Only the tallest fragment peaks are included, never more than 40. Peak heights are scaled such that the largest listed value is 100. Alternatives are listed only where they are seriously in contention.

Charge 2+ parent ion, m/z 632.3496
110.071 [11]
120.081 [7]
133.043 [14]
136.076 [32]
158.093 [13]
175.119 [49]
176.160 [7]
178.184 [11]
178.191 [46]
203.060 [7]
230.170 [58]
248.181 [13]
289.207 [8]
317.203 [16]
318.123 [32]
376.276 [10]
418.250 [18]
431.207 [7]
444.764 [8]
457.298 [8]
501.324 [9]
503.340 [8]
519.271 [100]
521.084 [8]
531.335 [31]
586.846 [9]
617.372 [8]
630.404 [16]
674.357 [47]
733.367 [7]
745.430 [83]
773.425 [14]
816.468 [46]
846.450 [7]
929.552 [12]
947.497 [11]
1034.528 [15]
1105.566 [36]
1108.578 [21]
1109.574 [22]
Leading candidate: (tmt)-STLVDALC(cam)R [high]
Chemical formula: C50[13C]4H95N14[15N]O17S
Calculated mass: 1262.6856 Da
Error: -0.7 ppm
Share of listed intensity explained: 61%
Source protein: Tripeptidyl-peptidase 2 (TPP2, P29144)
Species: Homo sapiens
Observed mass: 1262.685 Da
Fragment assignments: 519.271 (y4+), 745.430 (b5+), 230.170 (cleaved tag), 175.119 (y1+), 816.468 (b6+), 318.123 (y2-NH3+), 531.335 (b3+), 418.250 (b2+), 317.203 (b1+), 630.404 (b4+), 133.043 (imm. C(cam)), 158.093 (y1-NH3+), 929.552 (b7+), 947.497 (y8+), 503.340 (a3+), 289.207 (a1+), 733.367 (y6+), 846.450 (y7+), 431.207 (y3-NH3+)

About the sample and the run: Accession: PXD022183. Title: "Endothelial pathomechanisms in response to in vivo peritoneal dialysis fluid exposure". Sample organism: Homo sapiens. Peptides were produced with trypsin as the protease. How were the spectra acquired? On Q Exactive, using HCD.